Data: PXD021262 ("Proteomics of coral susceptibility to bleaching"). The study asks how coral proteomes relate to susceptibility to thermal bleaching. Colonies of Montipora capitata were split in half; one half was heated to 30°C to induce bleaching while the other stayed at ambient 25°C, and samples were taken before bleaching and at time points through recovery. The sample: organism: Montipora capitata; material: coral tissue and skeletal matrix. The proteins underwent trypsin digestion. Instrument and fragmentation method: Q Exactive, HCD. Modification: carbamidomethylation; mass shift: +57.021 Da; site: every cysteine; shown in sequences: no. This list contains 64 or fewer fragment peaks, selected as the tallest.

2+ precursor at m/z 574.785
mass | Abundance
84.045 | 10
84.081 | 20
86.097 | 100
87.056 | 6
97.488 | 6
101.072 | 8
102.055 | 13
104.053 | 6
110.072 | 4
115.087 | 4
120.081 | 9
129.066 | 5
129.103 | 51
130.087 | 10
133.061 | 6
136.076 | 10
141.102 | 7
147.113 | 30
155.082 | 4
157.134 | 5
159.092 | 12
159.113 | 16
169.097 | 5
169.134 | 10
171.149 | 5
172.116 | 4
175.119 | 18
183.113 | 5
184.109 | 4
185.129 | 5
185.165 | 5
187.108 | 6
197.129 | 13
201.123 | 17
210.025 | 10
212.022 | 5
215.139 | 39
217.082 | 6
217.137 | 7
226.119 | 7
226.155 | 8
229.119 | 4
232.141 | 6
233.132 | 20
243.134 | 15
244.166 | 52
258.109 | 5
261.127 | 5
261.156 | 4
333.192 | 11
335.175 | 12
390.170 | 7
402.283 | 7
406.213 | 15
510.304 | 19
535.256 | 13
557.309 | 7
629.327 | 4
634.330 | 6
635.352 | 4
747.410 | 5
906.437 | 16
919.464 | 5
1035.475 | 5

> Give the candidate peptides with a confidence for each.
LEGTNVEAGMK, 99%

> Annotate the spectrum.
84.045 [Imm-E-H2O]; 84.081 [Imm-K-NH3]; 86.097 [Imm-L/I]; 87.056 [Imm-N]; 102.055 [Imm-E]; 104.053 [Imm-M]; 129.103 [y1-H2O]; 130.087 [y1-NH3]; 147.113 [y1]; 215.139 [a2]; 243.134 [b2]; 258.109 [internal-EAG]; 261.127 [y2-NH3]; 335.175 [y3]; 406.213 [y4]; 535.256 [y5]; 634.330 [y6]; 906.437 [y9]; 1035.475 [y10]

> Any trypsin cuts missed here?
None were missed.

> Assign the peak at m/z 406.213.
Ion: y4. m/z: 406.213. Corresponds to the last 4 residues (AGMK), charge 1+.